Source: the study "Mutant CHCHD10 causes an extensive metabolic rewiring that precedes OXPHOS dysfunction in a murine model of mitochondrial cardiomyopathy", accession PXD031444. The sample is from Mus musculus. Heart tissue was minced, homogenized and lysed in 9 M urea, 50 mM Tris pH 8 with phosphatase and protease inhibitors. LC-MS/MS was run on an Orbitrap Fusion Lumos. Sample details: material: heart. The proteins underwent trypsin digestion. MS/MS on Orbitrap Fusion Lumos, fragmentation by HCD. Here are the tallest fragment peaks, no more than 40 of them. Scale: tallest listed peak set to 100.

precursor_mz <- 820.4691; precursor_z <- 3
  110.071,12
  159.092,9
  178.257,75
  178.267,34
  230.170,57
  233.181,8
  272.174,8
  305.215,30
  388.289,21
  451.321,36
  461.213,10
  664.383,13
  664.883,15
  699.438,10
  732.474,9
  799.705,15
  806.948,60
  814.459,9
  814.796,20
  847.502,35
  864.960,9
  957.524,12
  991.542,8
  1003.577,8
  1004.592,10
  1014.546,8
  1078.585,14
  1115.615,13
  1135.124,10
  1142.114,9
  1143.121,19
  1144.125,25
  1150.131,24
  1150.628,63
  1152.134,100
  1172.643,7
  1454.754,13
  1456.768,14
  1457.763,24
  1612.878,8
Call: WLK[+304.2071]DGVELTREETFK[+304.2071]
Estimated confidence: firm
Calculated monoisotopic mass: 2458.3717 Da; Bonds covered: 6 of 14; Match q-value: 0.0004; Protein match: Myosin-binding protein C, cardiac-type (Mybpc3, O70468); Order taken from the database: W1-K3, G5-E7, L8-R10, T13-F14
Labelled peaks: 451.321 y1, 699.438 y3, 957.524 y5, 664.383 y8 2+, 1612.878 y11, 806.948 y11 2+, 732.474 b3, 847.502 b4, 1115.615 b7-NH3, 664.883 b9-H2O 2+, 272.174 a2, 814.459 precursor-H2O 3+, 814.796 precursor-NH3 3+, 159.092 immonium W, 305.215 cleaved tag